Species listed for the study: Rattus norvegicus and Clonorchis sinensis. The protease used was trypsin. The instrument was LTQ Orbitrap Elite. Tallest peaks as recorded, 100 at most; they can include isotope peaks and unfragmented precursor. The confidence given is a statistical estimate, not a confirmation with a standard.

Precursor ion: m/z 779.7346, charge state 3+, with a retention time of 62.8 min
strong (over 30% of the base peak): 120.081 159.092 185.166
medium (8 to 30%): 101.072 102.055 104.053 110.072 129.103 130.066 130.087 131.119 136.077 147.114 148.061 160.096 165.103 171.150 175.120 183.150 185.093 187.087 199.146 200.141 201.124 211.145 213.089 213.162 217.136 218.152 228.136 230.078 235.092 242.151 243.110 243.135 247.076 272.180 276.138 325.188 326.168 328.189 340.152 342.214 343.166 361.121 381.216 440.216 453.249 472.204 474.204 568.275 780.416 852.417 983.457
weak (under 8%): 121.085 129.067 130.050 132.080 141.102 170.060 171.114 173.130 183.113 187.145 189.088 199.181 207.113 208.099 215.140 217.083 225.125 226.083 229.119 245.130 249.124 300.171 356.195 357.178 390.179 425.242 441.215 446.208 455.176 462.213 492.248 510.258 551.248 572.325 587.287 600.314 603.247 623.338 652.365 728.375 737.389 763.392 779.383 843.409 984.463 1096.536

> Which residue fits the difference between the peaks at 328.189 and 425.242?
Between the peaks lies a gap of 97.053, matching proline (P), for which the residue mass is 97.053.

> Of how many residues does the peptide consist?
It has 19 residues.

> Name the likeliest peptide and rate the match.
{"IVDPLNQFQWIMDNLEYAK": "very strong"}

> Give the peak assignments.
147.114 [y1+]; 218.152 [y2+]; 381.216 [y3+]; 510.258 [y4+]; 623.338 [y5+]; 737.389 [y6+]; 852.417 [y7+]; 983.457 [y8+]; 1096.536 [y9+]; 843.409 [y13++]; 213.162 [b2+]; 328.189 [b3+]; 425.242 [b4+]; 652.365 [b6+]; 129.103 [y1-H2O+]; 130.087 [y1-NH3+]; 200.141 [y2-H2O+]; 201.124 [y2-NH3+]; 492.248 [y4-H2O+]; 185.166 [a2+]; 325.188 [int(PLN)]; 343.166 [int(DNL)]; 356.195 [int(LNQ)]; 357.178 [int(NLE)]; 361.121 [int(MDN)]; 390.179 [int(NQF)]; 440.216 [int(DPLN)]; 453.249 [int(PLNQ)]; 462.213 [int(FQW)]; 472.204 [int(DNLE)]; 474.204 [int(IMDN)]; 600.314 [int(PLNQF)]; 728.375 [int(PLNQFQ)]; 101.072 [Q immonium]; 102.055 [E immonium]; 104.053 [M immonium]; 120.081 [F immonium]; 136.077 [Y immonium]; 159.092 [W immonium]; 121.085 [F immonium 13C]; 160.096 [W immonium 13C]; 441.215 [int(DPLN) 13C]; 984.463 [y8+ 13C]

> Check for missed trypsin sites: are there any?
Zero.

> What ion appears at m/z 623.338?
The peak at m/z 623.338 comes from y5+, that is, the last 5 residues (LEYAK), charge 1+.

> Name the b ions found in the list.
b2, b3, b4 and b6.

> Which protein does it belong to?
Acid sphingomyelinase-like phosphodiesterase 3a (CSKR_113634, A0A8T1N2E7, Clonorchis sinensis), residues 210 to 228; it is shared, with other genes numbering 1.